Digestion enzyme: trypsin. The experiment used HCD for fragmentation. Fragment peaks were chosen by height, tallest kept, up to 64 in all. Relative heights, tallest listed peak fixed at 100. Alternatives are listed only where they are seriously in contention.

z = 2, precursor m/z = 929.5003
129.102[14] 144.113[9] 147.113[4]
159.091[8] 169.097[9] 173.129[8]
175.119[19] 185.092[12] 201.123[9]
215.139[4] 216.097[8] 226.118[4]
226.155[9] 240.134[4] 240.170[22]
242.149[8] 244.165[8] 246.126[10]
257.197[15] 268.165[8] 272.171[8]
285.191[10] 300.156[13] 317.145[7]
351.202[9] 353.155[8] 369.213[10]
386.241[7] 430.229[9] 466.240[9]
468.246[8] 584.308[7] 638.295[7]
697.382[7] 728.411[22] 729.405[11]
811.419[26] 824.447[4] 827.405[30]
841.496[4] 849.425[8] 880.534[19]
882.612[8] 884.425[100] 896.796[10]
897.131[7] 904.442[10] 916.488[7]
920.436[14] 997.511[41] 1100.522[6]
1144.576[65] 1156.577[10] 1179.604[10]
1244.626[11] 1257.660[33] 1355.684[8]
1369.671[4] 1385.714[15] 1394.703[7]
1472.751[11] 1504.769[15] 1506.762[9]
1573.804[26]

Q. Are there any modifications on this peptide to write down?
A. Yes, the peptide bears carbamylation on the N-terminus.

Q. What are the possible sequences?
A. [Carbamyl]-KITSQIFIGPTYYQR [near certain, 99%]

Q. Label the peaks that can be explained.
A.
  884.425 y7
  1144.576 y9
  997.511 y8
  1257.660 y10
  827.405 y6
  1573.804 y13
  175.119 y1
  1385.714 y11
  257.197 a2
  1472.751 y12
  285.191 b2
  369.213 b3-NH3
  430.229 int. ITSQ
  144.113 a1
  466.240 y3
  268.165 b2-NH3
  216.097 int. SQ
  242.149 int. QI
  697.382 b6-NH3
  584.308 b5-NH3
  386.241 b3
  317.145 int. TSQ
  215.139 int. IT

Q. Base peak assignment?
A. For m/z 884.425, the assignment is y7: the last 7 residues (GPTYYQR), charge 1+.

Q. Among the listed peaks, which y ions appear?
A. y1, y3, y6, y7, y8, y9, y10, y11, y12 and y13.

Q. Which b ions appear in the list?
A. b2 and b3.